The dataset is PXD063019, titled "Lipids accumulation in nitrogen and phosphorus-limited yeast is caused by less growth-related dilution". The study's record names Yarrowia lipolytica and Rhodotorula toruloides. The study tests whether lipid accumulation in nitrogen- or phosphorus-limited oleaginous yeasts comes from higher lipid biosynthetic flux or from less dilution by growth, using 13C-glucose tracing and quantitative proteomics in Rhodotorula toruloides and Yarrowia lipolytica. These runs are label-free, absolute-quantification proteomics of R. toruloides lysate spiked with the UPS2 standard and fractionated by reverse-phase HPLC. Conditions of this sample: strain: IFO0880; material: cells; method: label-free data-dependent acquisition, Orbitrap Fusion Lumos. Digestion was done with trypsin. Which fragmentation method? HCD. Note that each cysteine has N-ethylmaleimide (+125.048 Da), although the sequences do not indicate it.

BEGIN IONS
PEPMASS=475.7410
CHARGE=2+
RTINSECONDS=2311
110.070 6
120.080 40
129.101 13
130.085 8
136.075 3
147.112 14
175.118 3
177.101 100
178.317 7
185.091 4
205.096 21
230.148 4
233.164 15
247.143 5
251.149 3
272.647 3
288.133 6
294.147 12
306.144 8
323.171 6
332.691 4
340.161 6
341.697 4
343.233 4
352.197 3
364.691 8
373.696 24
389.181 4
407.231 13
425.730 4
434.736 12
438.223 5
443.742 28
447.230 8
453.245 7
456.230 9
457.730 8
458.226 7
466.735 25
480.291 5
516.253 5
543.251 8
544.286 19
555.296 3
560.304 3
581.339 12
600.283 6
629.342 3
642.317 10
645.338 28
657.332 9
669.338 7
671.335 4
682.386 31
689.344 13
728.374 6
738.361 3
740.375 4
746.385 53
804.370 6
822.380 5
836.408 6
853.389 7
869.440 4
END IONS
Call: GFTTHLM[Oxidation]K
Match confidence: firm
Calculated mass: 949.4691 Da
Precursor error: -1.8 ppm
Backbone bonds with an ion: 7 of 7
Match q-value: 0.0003
Fragment assignments:
110.070 → H immonium
120.080 → F immonium
129.101 → y1-H2O
130.085 → y1-NH3
147.112 → y1
177.101 → a2
205.096 → b2
230.148 → y2-CH4SO
251.149 → int. HL
272.647 → y4²⁺
288.133 → b3-H2O
294.147 → y2
306.144 → b3
323.171 → y5²⁺
340.161 → int. TTH
341.697 → y6-CH4SO²⁺
343.233 → y3-CH4SO
352.197 → int. THL
364.691 → y6-H2O²⁺
373.696 → y6²⁺
389.181 → b4-H2O
407.231 → y3
438.223 → y7-H2O²⁺
443.742 → prec-CH4SO²⁺
447.230 → y7²⁺
453.245 → int. TTHL
466.735 → prec-H2O²⁺
480.291 → y4-CH4SO
544.286 → y4
581.339 → y5-CH4SO
629.342 → a6
645.338 → y5
657.332 → b6
682.386 → y6-CH4SO
728.374 → y6-H2O
740.375 → b7-CH4SO
746.385 → y6
804.370 → b7